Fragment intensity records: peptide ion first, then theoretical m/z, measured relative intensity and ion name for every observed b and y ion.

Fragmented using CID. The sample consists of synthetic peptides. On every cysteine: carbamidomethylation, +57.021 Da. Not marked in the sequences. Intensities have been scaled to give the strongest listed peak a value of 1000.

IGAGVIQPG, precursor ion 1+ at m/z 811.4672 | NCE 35
242.150: 10 (b3+)
301.151: 30 (y3+)
398.240: 100 (b5+)
414.235: 30 (y4+)
511.324: 130 (b6+)
639.382: 1000 (b7+)
641.362: 20 (y7+)
736.435: 30 (b8+)

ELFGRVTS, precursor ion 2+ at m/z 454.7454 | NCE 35
207.098: 415 (y2+)
243.134: 226 (b2+)
306.166: 76 (y3+)
333.682: 1000 (y6++)
390.202: 113 (b3+)
402.224: 302 (b7++)
447.224: 38 (b4+)
462.267: 94 (y4+)
519.289: 812 (y5+)
603.325: 38 (b5+)
666.357: 773 (y6+)
702.393: 76 (b6+)
803.441: 57 (b7+)

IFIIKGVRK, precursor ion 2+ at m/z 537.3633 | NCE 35
261.160: 610 (b2+)
294.203: 50 (y5++)
303.214: 30 (y2+)
350.745: 70 (y6++)
374.244: 530 (b3+)
402.282: 50 (y3+)
407.287: 650 (y7++)
459.304: 1000 (y4+)
464.311: 200 (b8++)
480.821: 270 (y8++)
487.328: 140 (b4+)
587.399: 580 (y5+)
615.423: 20 (b5+)
672.444: 30 (b6+)
700.483: 500 (y6+)
771.513: 20 (b7+)
813.567: 290 (y7+)
927.614: 60 (b8+)
960.635: 10 (y8+)

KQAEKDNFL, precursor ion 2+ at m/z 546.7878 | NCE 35
229.124: 20 (b4++)
257.161: 120 (b2+)
279.170: 170 (y2+)
293.171: 20 (b5++)
318.671: 20 (y5++)
328.198: 140 (b3+)
350.685: 20 (b6++)
393.213: 50 (y3+)
407.706: 30 (b7++)
457.241: 320 (b4+)
481.241: 760 (b8++)
482.740: 170 (y8++)
508.240: 50 (y4+)
585.336: 160 (b5+)
636.335: 180 (y5+)
700.362: 150 (b6+)
765.378: 180 (y6+)
814.405: 160 (b7+)
836.415: 1000 (y7+)
961.474: 40 (b8+)
964.473: 690 (y8+)

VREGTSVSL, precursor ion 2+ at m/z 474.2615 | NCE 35
219.134: 600 (y2+)
256.177: 60 (b2+)
318.202: 30 (y3+)
365.198: 50 (b7++)
385.219: 40 (b3+)
405.234: 30 (y4+)
408.714: 440 (b8++)
442.241: 70 (b4+)
543.289: 70 (b5+)
630.321: 90 (b6+)
692.346: 70 (y7+)
729.389: 1000 (b7+)
816.421: 260 (b8+)

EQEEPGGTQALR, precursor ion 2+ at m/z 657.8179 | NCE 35
258.108: 20 (b2+)
288.203: 20 (y2+)
351.698: 30 (y7++)
359.240: 30 (y3+)
400.225: 100 (y8++)
464.746: 20 (y9++)
487.299: 40 (y4+)
516.194: 60 (b4+)
529.267: 10 (y10++)
588.346: 30 (y5+)
645.368: 30 (y6+)
702.389: 30 (y7+)
799.442: 1000 (y8+)
928.485: 60 (y9+)
1057.527: 70 (y10+)
1140.517: 20 (b11+)

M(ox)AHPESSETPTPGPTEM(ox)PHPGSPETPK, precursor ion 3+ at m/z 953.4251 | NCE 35
345.213: 36 (y3+)
356.139: 91 (b3+)
475.241: 36 (y9++)
523.767: 36 (y10++)
571.309: 73 (y5+)
582.234: 55 (b5+)
592.748: 18 (b11++)
597.285: 36 (y11++)
658.341: 18 (y6+)
669.266: 36 (b6+)
715.362: 18 (y7+)
756.298: 18 (b7+)
760.856: 127 (y14++)
768.835: 36 (b15++)
812.415: 400 (y8+)
833.357: 18 (b16++)
837.893: 1000 (y16++)
885.341: 127 (b8+)
888.417: 36 (y17++)
906.874: 36 (b17++)
936.943: 164 (y18++)
986.388: 182 (b9+)
987.467: 164 (y19++)
1023.930: 182 (b19++)
1046.526: 236 (y10+)
1095.505: 36 (y21++)
1139.021: 73 (y22++)
1144.483: 55 (b22++)
1184.489: 364 (b11+)
1193.562: 73 (y11+)
1203.542: 55 (y23++)
1252.068: 764 (y24++)
1257.531: 109 (b24++)
1308.055: 91 (b25++)
1320.598: 18 (y25++)
1322.604: 36 (y12+)
1338.563: 55 (b13+)
1520.705: 36 (y14+)
1577.726: 36 (y15+)
1674.779: 55 (y16+)

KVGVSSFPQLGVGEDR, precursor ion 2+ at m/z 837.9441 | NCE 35
290.146: 30 (y2+)
384.261: 30 (b4+)
471.293: 20 (b5+)
476.210: 90 (y4+)
485.751: 20 (y9++)
558.325: 30 (b6+)
559.285: 40 (y10++)
575.278: 40 (y5+)
632.300: 170 (y6+)
693.375: 10 (b14++)
705.393: 240 (b7+)
724.362: 50 (y14++)
745.384: 120 (y7+)
773.897: 130 (y15++)
802.446: 60 (b8+)
873.442: 30 (y8+)
930.504: 50 (b9+)
970.495: 1000 (y9+)
1043.588: 100 (b10+)
1100.610: 30 (b11+)
1117.564: 200 (y10+)
1199.678: 80 (b12+)
1204.596: 200 (y11+)
1256.700: 20 (b13+)
1291.628: 420 (y12+)
1385.742: 60 (b14+)
1390.696: 30 (y13+)
1447.718: 220 (y14+)
1500.769: 110 (b15+)
1546.786: 80 (y15+)

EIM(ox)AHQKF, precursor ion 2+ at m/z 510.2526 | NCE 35
166.086: 350 (y1+)
243.134: 250 (b2+)
294.181: 500 (y2+)
389.189: 950 (y6++)
390.169: 350 (b3+)
422.240: 900 (y3+)
427.713: 1000 (b7++)
445.731: 800 (y7++)
461.206: 300 (b4+)
559.299: 550 (y4+)
598.265: 750 (b5+)
630.336: 800 (y5+)
726.324: 350 (b6+)
777.371: 850 (y6+)
854.419: 300 (b7+)

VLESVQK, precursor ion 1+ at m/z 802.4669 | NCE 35
275.171: 310 (y2+)
342.202: 140 (b3+)
374.240: 200 (y3+)
429.234: 240 (b4+)
461.272: 1000 (y4+)
528.303: 230 (b5+)
590.314: 450 (y5+)
656.361: 230 (b6+)
703.398: 100 (y6+)